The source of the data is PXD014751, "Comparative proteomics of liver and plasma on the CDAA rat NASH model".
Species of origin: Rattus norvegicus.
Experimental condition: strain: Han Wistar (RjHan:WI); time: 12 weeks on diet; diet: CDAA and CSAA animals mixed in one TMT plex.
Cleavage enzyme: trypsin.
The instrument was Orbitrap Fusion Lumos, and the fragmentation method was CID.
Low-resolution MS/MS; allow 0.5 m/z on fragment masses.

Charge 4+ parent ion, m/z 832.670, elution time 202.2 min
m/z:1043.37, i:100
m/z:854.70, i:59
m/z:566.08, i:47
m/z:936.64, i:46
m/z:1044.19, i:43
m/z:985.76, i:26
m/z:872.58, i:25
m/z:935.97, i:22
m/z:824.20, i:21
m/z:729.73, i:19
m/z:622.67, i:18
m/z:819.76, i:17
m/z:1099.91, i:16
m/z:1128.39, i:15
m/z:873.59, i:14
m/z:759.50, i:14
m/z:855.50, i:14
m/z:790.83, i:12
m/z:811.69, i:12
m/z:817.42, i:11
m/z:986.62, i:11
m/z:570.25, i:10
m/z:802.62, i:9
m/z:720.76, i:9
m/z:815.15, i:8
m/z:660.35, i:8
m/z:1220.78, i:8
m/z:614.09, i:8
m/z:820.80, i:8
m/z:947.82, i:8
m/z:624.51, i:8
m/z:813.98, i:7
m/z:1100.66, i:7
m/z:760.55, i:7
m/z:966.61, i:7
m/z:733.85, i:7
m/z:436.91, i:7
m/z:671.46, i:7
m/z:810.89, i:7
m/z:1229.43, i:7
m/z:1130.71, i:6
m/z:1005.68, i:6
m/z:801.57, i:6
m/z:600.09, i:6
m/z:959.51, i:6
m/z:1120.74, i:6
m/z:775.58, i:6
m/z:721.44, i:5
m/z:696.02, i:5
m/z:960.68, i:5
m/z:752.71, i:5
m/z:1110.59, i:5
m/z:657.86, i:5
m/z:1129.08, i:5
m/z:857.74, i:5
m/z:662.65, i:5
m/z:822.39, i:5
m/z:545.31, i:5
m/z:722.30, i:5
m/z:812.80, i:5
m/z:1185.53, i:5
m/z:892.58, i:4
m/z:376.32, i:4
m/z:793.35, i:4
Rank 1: (+229.16)-ITSDLLSNGIDVYPQK(+229.16)EFDEDAEDR
P(correct): 90%
Modifications: a TMT 6/10/11-plex tag on the N-terminus and a TMT 6/10/11-plex tag on K16 | Formula: C139[13C]8H229N33[15N]2O52 | Monoisotopic mass: 3326.6560 Da | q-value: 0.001 | Measured neutral mass: 3326.651 Da
What each peak is:
m/z:1043.37, i:100, annotation:y15²⁺
m/z:854.70, i:59, annotation:y12²⁺
m/z:566.08, i:47, annotation:b9²⁺
m/z:936.64, i:46, annotation:none
m/z:1044.19, i:43, annotation:none
m/z:985.76, i:26, annotation:y14²⁺
m/z:872.58, i:25, annotation:b6
m/z:935.97, i:22, annotation:y13²⁺
m/z:824.20, i:21, annotation:none
m/z:729.73, i:19, annotation:b12²⁺
m/z:622.67, i:18, annotation:none
m/z:819.76, i:17, annotation:y19³⁺
m/z:1099.91, i:16, annotation:y16²⁺
m/z:1128.39, i:15, annotation:y17²⁺
m/z:873.59, i:14, annotation:b6 13C
m/z:759.50, i:14, annotation:b5
m/z:855.50, i:14, annotation:none
m/z:790.83, i:12, annotation:none
m/z:811.69, i:12, annotation:none
m/z:817.42, i:11, annotation:none
m/z:986.62, i:11, annotation:none
m/z:570.25, i:10, annotation:y12³⁺
m/z:802.62, i:9, annotation:none
m/z:720.76, i:9, annotation:none
m/z:815.15, i:8, annotation:none
m/z:660.35, i:8, annotation:none
m/z:1220.78, i:8, annotation:none
m/z:614.09, i:8, annotation:none
m/z:820.80, i:8, annotation:none
m/z:947.82, i:8, annotation:none
m/z:624.51, i:8, annotation:none
m/z:813.98, i:7, annotation:none
m/z:1100.66, i:7, annotation:none
m/z:760.55, i:7, annotation:b5 13C
m/z:966.61, i:7, annotation:none
m/z:733.85, i:7, annotation:none
m/z:436.91, i:7, annotation:none
m/z:671.46, i:7, annotation:none
m/z:810.89, i:7, annotation:b13²⁺
m/z:1229.43, i:7, annotation:none
m/z:1130.71, i:6, annotation:b9
m/z:1005.68, i:6, annotation:none
m/z:801.57, i:6, annotation:none
m/z:600.09, i:6, annotation:none
m/z:959.51, i:6, annotation:b7
m/z:1120.74, i:6, annotation:none
m/z:775.58, i:6, annotation:none
m/z:721.44, i:5, annotation:none
m/z:696.02, i:5, annotation:none
m/z:960.68, i:5, annotation:none
m/z:752.71, i:5, annotation:none
m/z:1110.59, i:5, annotation:none
m/z:657.86, i:5, annotation:none
m/z:1129.08, i:5, annotation:none
m/z:857.74, i:5, annotation:none
m/z:662.65, i:5, annotation:none
m/z:822.39, i:5, annotation:none
m/z:545.31, i:5, annotation:none
m/z:722.30, i:5, annotation:none
m/z:812.80, i:5, annotation:none
m/z:1185.53, i:5, annotation:none
m/z:892.58, i:4, annotation:none
m/z:376.32, i:4, annotation:none
m/z:793.35, i:4, annotation:none